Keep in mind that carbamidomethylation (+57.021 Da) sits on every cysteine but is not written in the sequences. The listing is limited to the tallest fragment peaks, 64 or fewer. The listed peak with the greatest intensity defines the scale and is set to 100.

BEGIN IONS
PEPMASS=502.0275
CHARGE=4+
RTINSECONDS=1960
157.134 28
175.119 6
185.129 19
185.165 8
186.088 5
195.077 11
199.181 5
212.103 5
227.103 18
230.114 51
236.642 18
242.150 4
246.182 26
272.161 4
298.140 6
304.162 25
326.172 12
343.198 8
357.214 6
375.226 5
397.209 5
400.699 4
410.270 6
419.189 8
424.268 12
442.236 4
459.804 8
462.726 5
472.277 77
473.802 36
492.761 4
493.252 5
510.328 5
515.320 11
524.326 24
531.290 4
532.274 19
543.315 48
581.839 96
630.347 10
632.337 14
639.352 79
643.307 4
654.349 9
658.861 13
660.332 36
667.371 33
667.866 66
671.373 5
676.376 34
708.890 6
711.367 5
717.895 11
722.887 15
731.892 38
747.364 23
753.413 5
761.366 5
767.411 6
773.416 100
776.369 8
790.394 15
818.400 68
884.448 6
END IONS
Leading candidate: RPLRPQVVTDDGQAPEVK (0.99)
PTMs: none; Formula: C86H145N27O28; Calculated mass: 2004.0752 Da; Precursor mass error: +2.8 ppm; Explained intensity: 52%; Cleavages seen: 11 of 17; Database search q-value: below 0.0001; Observed mass: 2004.081 Da; Residues the ladder does not order: R1-R4, P5-V7, V17-K18
Assignments: 175.119 -> b4+++, 186.088 -> internal GQ, 227.103 -> internal PE, 236.642 -> y4++, 246.182 -> y2+, 272.161 -> y5++, 298.140 -> internal APE, 326.172 -> internal PEV, 357.214 -> y3-H2O+, 375.226 -> y3+, 397.209 -> internal APEV, 424.268 -> b7++, 472.277 -> y4+, 473.802 -> b8++, 515.320 -> b9-H2O++, 524.326 -> b9++, 543.315 -> y5+, 581.839 -> b10++, 630.347 -> b11-H2O++, 639.352 -> b11++, 654.349 -> y6-NH3+, 658.861 -> b12-H2O++, 667.866 -> b12++, 671.373 -> y6+, 711.367 -> y7-NH3+, 722.887 -> b13-H2O++, 731.892 -> b13++, 767.411 -> b14++
Probable co-eluting peptide: ALADTENLR (2+), giving 185.129 -> b2+, 531.290 -> y4+, 632.337 -> y5+, 747.364 -> y6+, 818.400 -> y7+

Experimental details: The origin of the sample is Cricetulus griseus. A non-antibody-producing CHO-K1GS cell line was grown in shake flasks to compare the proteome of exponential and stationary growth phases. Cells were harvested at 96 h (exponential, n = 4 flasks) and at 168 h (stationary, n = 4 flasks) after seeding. Sample conditions: strain: CHO-K1GS (non-antibody producing); material: cell pellet; medium: CD FortiCHO with 4 mM L-glutamine; treatment: cycloheximide before harvest; dose: 100 µg/ml for 5 min; time: 96 h (exponential phase). The digesting enzyme was trypsin. Fragmentation by HCD; spectra measured on Orbitrap Eclipse.